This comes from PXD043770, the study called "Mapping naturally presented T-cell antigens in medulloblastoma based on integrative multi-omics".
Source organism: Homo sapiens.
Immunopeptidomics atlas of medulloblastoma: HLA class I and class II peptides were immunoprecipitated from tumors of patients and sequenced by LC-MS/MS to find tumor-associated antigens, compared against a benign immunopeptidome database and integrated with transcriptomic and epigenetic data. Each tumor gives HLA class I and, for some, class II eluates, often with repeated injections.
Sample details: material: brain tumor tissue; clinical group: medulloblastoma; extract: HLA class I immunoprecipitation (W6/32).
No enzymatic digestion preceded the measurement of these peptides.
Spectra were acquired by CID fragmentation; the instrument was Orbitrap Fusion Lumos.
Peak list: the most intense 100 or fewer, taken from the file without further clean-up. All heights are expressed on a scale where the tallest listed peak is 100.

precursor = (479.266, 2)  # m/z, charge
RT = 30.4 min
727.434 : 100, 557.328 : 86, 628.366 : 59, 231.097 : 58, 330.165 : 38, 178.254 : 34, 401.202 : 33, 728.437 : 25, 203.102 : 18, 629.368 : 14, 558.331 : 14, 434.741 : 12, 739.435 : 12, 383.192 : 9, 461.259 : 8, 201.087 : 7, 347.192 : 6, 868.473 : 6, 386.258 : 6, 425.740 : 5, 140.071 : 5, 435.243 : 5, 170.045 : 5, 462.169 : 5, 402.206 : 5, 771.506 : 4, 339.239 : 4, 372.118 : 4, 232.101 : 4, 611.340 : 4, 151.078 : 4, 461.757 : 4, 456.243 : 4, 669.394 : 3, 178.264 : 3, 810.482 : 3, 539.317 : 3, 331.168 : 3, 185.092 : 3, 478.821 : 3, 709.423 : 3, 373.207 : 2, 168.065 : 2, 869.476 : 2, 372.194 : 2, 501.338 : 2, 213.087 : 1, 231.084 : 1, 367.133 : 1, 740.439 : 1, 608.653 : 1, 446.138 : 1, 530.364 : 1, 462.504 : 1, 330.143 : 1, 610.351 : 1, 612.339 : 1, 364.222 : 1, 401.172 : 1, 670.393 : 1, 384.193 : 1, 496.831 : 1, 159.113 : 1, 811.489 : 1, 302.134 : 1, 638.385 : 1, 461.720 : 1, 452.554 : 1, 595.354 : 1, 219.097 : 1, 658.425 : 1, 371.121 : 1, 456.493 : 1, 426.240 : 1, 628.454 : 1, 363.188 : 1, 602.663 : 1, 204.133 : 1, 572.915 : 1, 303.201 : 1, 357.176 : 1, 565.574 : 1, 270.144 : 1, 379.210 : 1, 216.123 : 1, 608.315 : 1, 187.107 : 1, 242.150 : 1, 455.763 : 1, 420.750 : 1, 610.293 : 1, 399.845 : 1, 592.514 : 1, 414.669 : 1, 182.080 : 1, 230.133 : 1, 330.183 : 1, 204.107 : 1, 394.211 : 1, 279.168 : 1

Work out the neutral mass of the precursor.
956.517 Da [(m/z − 1.00728) × 2].

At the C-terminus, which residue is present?
Residue: alanine (A).

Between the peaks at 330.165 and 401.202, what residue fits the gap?
The residue mass of alanine (A) is 71.037, which matches the gap of 71.037.

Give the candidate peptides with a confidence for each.
TEVAPLKEA [almost certain, 99%]

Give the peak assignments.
{"201.087": "y2-H2O", "203.102": "a2", "204.107": "a2 iso1", "213.087": "b2-H2O", "219.097": "y2", "231.097": "b2", "232.101": "b2 iso1", "279.168": "y5²⁺", "330.165": "b3", "331.168": "b3 iso1", "339.239": "internal PLK", "347.192": "y3", "364.222": "y7²⁺", "373.207": "a4", "383.192": "b4-H2O", "384.193": "b4-H2O iso1", "401.202": "b4", "402.206": "b4 iso1", "425.740": "b8-H2O²⁺", "426.240": "b8-H2O²⁺ iso1", "434.741": "b8²⁺", "435.243": "b8²⁺ iso1", "539.317": "y5-H2O", "557.328": "y5", "558.331": "y5 iso1", "610.351": "y6-H2O", "611.340": "b6", "612.339": "b6 iso1", "628.366": "y6", "629.368": "y6 iso1", "709.423": "y7-H2O", "727.434": "y7", "728.437": "y7 iso1", "739.435": "b7", "740.439": "b7 iso1", "868.473": "b8", "869.476": "b8 iso1"}

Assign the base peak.
m/z 727.434 is identified as y7, representing the last 7 residues (VAPLKEA), charge 1+.

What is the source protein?
Kelch-like protein 24 (KLHL24, Q6TFL4), residues 435 to 443.

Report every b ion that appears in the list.
b2, b3, b4, b6, b7 and b8.

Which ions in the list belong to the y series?
y2, y3, y5, y6 and y7.